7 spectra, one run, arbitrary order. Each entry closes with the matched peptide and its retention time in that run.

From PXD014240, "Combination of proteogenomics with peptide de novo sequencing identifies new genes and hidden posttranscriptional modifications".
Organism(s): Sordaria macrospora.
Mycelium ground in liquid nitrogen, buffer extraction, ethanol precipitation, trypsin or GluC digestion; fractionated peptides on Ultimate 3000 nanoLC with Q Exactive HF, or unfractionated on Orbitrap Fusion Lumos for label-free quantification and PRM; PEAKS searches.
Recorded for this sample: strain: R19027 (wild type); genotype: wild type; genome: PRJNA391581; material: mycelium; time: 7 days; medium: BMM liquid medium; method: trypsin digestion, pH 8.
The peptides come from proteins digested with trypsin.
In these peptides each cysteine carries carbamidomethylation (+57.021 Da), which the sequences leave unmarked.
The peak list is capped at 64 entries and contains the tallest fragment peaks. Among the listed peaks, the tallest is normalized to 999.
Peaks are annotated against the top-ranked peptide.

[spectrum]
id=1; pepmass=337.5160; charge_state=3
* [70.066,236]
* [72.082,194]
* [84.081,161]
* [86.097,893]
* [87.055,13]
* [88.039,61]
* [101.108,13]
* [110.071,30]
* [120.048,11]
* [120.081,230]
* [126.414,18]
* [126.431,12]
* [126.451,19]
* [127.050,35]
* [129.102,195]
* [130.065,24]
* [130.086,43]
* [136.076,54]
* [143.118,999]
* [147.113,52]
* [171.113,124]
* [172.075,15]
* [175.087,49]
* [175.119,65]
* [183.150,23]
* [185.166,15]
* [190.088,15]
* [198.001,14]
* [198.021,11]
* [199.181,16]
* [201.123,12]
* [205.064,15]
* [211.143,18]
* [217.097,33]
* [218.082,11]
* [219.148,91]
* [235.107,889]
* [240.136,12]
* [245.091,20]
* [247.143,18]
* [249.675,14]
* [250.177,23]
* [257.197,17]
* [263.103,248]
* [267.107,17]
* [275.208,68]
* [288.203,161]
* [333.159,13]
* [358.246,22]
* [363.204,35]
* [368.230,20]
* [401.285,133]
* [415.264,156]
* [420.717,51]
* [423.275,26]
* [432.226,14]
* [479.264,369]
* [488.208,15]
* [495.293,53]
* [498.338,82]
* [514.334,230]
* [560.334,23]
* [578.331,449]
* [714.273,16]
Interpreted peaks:
* 72.082 = immonium V
* 84.081 = immonium K-17
* 86.097 = immonium L/I
* 88.039 = immonium D
* 101.108 = immonium K
* 120.081 = immonium F
* 129.102 = y1-18
* 130.086 = y1-17
* 143.118 = a2
* 147.113 = y1
* 171.113 = b2
* 205.064 = internal GM(+15.99)
* 219.148 = internal FV-28
* 235.107 = internal DF-28
* 240.136 = y4(2+)
* 247.143 = internal FV
* 257.197 = y2-18
* 263.103 = internal DF
* 275.208 = y2
* 333.159 = internal GM(+15.99)K
* 358.246 = y3-64
* 363.204 = y6(2+)
* 415.264 = y4-64
* 420.717 = y7(2+)
* 432.226 = internal VGM(+15.99)K
* 479.264 = y4
* 514.334 = y5-64
* 578.331 = y5
Likeliest peptide: GLDFVGM(+15.99)KK (0.99)
Retention time: 25.9 min

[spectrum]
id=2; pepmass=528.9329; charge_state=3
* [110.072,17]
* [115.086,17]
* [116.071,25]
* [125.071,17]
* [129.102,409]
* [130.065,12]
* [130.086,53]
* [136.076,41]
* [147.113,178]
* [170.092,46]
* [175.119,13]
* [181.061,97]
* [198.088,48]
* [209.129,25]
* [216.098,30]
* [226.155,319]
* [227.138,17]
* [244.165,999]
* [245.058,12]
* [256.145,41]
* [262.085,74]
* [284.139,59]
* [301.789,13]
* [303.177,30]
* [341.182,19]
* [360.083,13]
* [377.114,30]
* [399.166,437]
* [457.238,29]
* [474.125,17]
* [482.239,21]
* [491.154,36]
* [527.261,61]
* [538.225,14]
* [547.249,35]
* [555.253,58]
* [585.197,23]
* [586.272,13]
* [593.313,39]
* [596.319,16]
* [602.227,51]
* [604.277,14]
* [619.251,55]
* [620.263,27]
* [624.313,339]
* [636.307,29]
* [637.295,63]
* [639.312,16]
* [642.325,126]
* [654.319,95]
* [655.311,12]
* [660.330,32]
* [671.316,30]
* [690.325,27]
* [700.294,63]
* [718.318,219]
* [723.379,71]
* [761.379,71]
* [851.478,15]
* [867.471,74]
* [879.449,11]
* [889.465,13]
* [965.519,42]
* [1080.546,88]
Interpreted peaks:
* 129.102 = y1-18
* 130.086 = y1-17
* 147.113 = y1
* 198.088 = b2-64
* 226.155 = y2-18
* 227.138 = y2-17
* 244.165 = y2
* 245.058 = b2-17
* 256.145 = internal PW-28
* 262.085 = b2
* 284.139 = internal PW
* 341.182 = y3-18
* 360.083 = b3-17
* 377.114 = b3
* 399.166 = internal PWD
* 457.238 = internal DNKV
* 474.125 = b4-17
* 491.154 = b4
* 527.261 = y4-18
* 555.253 = b5-64
* 602.227 = b5-17
* 619.251 = b5
* 624.313 = y5-18
* 642.325 = y5
* 654.319 = b6-64
* 671.316 = b11(2+)
* 690.325 = a6
* 718.318 = b6
* 867.471 = y7
Likeliest peptide: NM(+15.99)DNKVPKPWDPK (0.99)
Retention time: 18.8 min

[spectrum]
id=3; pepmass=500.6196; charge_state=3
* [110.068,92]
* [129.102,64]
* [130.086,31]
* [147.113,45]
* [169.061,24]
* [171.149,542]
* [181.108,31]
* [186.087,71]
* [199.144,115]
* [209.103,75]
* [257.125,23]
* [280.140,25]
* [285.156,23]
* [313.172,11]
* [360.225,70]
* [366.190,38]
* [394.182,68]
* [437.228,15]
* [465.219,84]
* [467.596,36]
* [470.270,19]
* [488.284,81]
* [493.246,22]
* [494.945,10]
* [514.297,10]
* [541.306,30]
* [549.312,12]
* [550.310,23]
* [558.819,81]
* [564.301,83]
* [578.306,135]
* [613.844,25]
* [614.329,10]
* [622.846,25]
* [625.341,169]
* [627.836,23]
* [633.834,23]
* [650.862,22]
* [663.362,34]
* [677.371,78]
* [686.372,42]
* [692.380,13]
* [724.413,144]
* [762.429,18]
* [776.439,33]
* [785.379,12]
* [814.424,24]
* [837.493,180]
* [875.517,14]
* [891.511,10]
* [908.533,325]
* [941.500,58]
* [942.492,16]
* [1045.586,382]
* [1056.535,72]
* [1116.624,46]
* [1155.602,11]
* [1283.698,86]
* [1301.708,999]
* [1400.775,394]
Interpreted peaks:
* 129.102 = y1-18
* 130.086 = y1-17
* 147.113 = y1
* 171.149 = a2
* 181.108 = internal AH-28
* 186.087 = internal GQ
* 199.144 = b2
* 209.103 = internal AH
* 257.125 = internal GQA
* 280.140 = internal AHA
* 285.156 = internal VGQ
* 313.172 = y6(2+)
* 360.225 = y4
* 394.182 = internal GQAH
* 467.596 = y14(3+)
* 488.284 = y5
* 494.945 = p-17(3+)
* 550.310 = y11-17(2+)
* 558.819 = y11(2+)
* 614.329 = y12-17(2+)
* 622.846 = y12(2+)
* 625.341 = y6
* 627.836 = b13(2+)
* 663.362 = b7
* 677.371 = b14(2+)
* 692.380 = y14-17(2+)
* 724.413 = y7
* 776.439 = b8
* 837.493 = y8
* 875.517 = b9
* 891.511 = y9-17
* 908.533 = y9
* 1045.586 = y10
* 1116.624 = y11
* 1301.708 = y13
* 1400.775 = y14
Likeliest peptide: VVGQAHAIVHQGGVK (0.99)
Retention time: 7.9 min

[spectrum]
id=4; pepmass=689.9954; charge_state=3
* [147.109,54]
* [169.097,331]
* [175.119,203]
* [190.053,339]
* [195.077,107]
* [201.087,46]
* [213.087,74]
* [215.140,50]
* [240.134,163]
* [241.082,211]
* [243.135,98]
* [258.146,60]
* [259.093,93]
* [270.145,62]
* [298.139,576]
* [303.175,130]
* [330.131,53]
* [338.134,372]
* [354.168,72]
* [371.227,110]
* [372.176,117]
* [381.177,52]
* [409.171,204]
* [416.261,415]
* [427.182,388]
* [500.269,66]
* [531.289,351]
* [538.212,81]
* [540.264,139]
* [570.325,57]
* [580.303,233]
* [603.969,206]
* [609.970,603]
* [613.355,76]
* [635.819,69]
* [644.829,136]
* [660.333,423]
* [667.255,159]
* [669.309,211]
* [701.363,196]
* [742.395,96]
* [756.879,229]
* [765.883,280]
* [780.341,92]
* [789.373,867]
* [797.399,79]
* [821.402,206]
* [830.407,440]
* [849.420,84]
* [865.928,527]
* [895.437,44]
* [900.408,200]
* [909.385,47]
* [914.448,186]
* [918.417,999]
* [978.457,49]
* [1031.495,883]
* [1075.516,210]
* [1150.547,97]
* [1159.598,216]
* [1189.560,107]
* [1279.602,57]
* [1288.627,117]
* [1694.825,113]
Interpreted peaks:
* 169.097 = internal PA
* 175.119 = y1
* 201.087 = internal AE
* 213.087 = a2
* 215.140 = internal EL-28
* 240.134 = internal EK-18
* 241.082 = b2
* 243.135 = internal EL
* 258.146 = internal EK
* 259.093 = internal EE
* 298.139 = internal EPA
* 303.175 = y2
* 330.131 = internal AEE
* 338.134 = b3
* 354.168 = internal EEL-18
* 371.227 = internal LEK
* 372.176 = internal EEL
* 381.177 = a4
* 409.171 = b4
* 416.261 = y3
* 427.182 = internal EPAE
* 500.269 = internal ELEK
* 531.289 = y4
* 538.212 = b5
* 540.264 = internal PAEEL
* 580.303 = y9(2+)
* 609.970 = y15(3+)
* 635.819 = y10-18(2+)
* 644.829 = y10(2+)
* 660.333 = y5
* 667.255 = b6
* 669.309 = internal PAEELE
* 701.363 = y11(2+)
* 756.879 = y12-18(2+)
* 765.883 = y12(2+)
* 780.341 = b7
* 789.373 = y6
* 821.402 = y13-18(2+)
* 830.407 = y13(2+)
* 865.928 = y14(2+)
* 900.408 = y7-18
* 909.385 = b8
* 914.448 = y15(2+)
* 918.417 = y7
* 1031.495 = y8
* 1150.547 = b10
* 1159.598 = y9
* 1279.602 = b11
* 1288.627 = y10
Likeliest peptide: (-17.03)-QEPAEELEKLEEEDLQR (0.99)
Retention time: 75.1 min

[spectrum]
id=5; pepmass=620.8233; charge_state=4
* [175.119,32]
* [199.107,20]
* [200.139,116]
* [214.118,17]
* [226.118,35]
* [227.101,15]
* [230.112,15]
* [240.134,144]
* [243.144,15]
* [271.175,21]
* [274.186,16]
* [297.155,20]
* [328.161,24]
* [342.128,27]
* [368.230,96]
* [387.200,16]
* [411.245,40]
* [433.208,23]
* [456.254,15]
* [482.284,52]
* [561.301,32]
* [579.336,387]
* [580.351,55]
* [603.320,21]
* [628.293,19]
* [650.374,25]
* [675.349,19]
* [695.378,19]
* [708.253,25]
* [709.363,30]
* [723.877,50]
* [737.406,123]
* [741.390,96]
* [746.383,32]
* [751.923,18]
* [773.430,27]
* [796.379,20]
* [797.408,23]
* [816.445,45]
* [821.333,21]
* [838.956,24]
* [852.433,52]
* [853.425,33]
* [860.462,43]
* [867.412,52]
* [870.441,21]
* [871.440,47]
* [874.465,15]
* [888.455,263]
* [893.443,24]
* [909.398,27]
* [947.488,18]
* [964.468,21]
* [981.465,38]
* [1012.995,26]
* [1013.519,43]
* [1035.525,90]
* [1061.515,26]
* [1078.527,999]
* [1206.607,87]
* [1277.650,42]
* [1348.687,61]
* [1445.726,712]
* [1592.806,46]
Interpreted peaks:
* 175.119 = y1
* 199.107 = internal PT
* 200.139 = internal AK
* 214.118 = b3
* 227.101 = internal PE
* 240.134 = internal PAA
* 243.144 = internal NK
* 271.175 = internal AAK
* 274.186 = y2
* 328.161 = b4
* 342.128 = internal PED
* 368.230 = internal PAAK
* 387.200 = internal FPAA
* 411.245 = y3
* 433.208 = internal PTSF
* 456.254 = b5
* 482.284 = y4
* 579.336 = y5
* 650.374 = y6
* 737.406 = y7
* 741.390 = b8
* 852.433 = y8
* 860.462 = a9
* 870.441 = y16(2+)
* 871.440 = b9-17
* 888.455 = b9
* 964.468 = y18(2+)
* 981.465 = y9
* 1012.995 = y19(2+)
* 1035.525 = b10
* 1061.515 = y10-17
* 1078.527 = y10
* 1206.607 = y11
* 1277.650 = y12
* 1348.687 = y13
* 1445.726 = y14
* 1592.806 = y15
Likeliest peptide: AAANKPTSFFPAAKPEDSAPAHVR (0.99)
Retention time: 29.7 min

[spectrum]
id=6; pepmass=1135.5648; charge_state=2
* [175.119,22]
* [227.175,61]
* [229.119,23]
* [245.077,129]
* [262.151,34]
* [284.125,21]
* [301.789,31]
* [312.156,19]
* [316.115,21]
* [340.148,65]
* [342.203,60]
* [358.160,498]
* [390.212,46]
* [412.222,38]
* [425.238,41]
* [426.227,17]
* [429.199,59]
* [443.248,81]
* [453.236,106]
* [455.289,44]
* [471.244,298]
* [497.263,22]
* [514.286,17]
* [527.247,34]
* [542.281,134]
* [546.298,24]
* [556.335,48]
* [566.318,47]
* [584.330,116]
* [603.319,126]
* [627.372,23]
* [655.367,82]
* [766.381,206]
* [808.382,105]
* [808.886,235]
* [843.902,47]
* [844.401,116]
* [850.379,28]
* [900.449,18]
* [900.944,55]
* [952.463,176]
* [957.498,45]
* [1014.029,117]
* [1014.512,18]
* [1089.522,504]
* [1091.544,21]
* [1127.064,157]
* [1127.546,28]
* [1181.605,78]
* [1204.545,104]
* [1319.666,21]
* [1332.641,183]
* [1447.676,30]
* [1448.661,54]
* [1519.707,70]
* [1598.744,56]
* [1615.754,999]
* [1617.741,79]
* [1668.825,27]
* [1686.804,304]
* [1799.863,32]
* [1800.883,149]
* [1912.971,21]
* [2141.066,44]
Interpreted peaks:
* 175.119 = y1
* 227.175 = internal LL
* 229.119 = internal DL
* 245.077 = b2
* 262.151 = y2
* 284.125 = internal PAD
* 340.148 = b3-18
* 342.203 = internal DLL
* 358.160 = b3
* 390.212 = y3
* 412.222 = internal PADK
* 443.248 = a4
* 453.236 = b4-18
* 455.289 = internal DLLL
* 471.244 = b4
* 527.247 = internal PADKD
* 546.298 = y5
* 556.335 = a5
* 566.318 = b5-18
* 584.330 = b5
* 603.319 = y6
* 627.372 = a6
* 655.367 = b6
* 766.381 = y7
* 808.382 = y14(2+)
* 843.902 = y15(2+)
* 900.449 = y16(2+)
* 952.463 = y8
* 1089.522 = y9
* 1127.064 = p-17(2+)
* 1181.605 = b11
* 1204.545 = y10
* 1332.641 = y11
* 1447.676 = y12
* 1598.744 = y14-17
* 1615.754 = y14
* 1686.804 = y15
* 1799.863 = y16
* 1912.971 = y17
* 2141.066 = y19
Likeliest peptide: EDLLLAPADKDHWYGGVQSR (0.99)
Retention time: 52.4 min

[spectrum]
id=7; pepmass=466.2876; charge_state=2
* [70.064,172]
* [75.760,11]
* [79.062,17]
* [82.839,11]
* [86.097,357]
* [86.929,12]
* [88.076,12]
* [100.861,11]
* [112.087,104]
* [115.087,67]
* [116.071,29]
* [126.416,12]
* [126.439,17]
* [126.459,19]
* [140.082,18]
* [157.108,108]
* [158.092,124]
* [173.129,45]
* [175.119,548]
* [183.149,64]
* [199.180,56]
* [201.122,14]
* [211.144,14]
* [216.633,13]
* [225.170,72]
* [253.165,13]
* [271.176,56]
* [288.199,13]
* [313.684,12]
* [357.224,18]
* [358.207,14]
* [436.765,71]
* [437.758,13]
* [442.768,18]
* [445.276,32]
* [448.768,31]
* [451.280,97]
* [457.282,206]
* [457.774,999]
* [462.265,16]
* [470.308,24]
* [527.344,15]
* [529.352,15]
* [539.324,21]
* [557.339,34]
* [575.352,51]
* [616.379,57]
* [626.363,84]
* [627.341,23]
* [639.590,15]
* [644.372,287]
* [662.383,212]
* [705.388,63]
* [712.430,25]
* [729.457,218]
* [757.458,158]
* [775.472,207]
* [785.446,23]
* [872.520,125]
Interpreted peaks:
* 86.097 = immonium L/I
* 112.087 = immonium R-17
* 157.108 = y1-18
* 158.092 = y1-17
* 173.129 = internal LS-28
* 175.119 = y1
* 201.122 = internal LS
* 253.165 = b2-17
* 271.176 = y2-17
* 288.199 = y2
* 313.684 = b6-18(2+)
* 357.224 = b3
* 358.207 = y3-17
* 457.282 = p-18(2+)
* 457.774 = p-17(2+)
* 462.265 = y4
* 470.308 = b4
* 539.324 = b5-18
* 557.339 = b5
* 575.352 = y5
* 616.379 = a6
* 626.363 = b6-18
* 627.341 = b6-17
* 644.372 = b6
* 662.383 = y6
* 729.457 = a7
* 757.458 = b7
* 775.472 = y7
Likeliest peptide: RLSLSSIR (0.99)
Retention time: 20.2 min